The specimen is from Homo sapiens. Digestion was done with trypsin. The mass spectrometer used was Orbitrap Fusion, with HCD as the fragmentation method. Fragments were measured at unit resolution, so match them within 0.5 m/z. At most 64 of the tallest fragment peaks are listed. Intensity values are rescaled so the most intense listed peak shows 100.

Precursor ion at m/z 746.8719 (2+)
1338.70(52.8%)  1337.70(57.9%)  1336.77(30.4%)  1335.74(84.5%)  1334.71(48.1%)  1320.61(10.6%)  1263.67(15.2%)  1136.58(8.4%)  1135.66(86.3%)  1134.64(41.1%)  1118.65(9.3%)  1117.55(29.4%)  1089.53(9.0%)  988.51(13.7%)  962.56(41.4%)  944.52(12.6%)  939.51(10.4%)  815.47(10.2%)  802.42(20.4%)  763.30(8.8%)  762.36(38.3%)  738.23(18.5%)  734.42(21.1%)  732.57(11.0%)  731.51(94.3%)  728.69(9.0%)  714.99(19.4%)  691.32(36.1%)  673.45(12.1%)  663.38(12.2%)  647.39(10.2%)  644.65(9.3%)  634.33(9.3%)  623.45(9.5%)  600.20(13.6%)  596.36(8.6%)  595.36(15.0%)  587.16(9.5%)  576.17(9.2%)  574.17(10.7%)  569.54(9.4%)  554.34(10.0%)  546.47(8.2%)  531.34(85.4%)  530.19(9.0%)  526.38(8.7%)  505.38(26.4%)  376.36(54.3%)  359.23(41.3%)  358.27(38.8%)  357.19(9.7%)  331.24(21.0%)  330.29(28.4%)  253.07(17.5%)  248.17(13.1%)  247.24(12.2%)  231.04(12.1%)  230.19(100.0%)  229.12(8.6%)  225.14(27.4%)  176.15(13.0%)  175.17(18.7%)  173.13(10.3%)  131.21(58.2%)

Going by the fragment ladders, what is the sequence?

Precursor neutral mass is 1491.729 Da (m/z 746.8719, charge state 2+).

Reading the y ions from the C-terminus, with water plus a proton (19.018) as the start:
y1 376.36: +357.34 = K(+229.16)
y2 505.38: +129.02 = E
y3 634.33: +128.95 = E
y4 731.51: +97.18 = P
y5 802.42: +70.91 = A
y6 962.56: +160.14 = C(+57.02)
y8 1134.64: +172.08 = possibly A + T, or D + G (order not shown)
Whole peptide (MH+) minus the last y ion: 358.10 = E with the terminal +229.16

b series, reading in from the N-terminus, initial value a proton (1.007):
b1 359.23: +358.22 = E with the terminal +229.16
b3 531.34: +172.11 = possibly A + T, or D + G (order not shown)
b4 691.32: +159.98 = C(+57.02)
b5 762.36: +71.04 = A
b7 988.51: +226.15 = possibly E + P, or L/I + L/I (order not shown)
b8 1117.55: +129.04 = E
Subtracting water and the last b ion from MH+: 357.18 = K(+229.16)

Sequence with mass gaps: [TMT6plex]-E<172.11>C[Carbamidomethyl]APEEK[TMT6plex].

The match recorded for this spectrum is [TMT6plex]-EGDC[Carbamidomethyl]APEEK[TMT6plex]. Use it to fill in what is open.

172.11 = GD (calculated 172.048)
Its calculated mass is 1491.728 Da, and the precursor gives 1491.729.

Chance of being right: 99%
Peaks accounted for:
mz,ion
731.51,y4
531.34,b3
376.36,y1
962.56,y6
359.23,b1
1134.64,y8
358.27,y1-H2O
762.36,b5
691.32,b4
1117.55,b8
505.38,y2
734.42,a5
802.42,y5
738.23,p-H2O++
988.51,b7
944.52,y6-H2O
663.38,a4
673.45,b4-H2O
732.57,y4 13C
634.33,y3
1118.65,b8 13C
1089.53,a8
763.30,b5 13C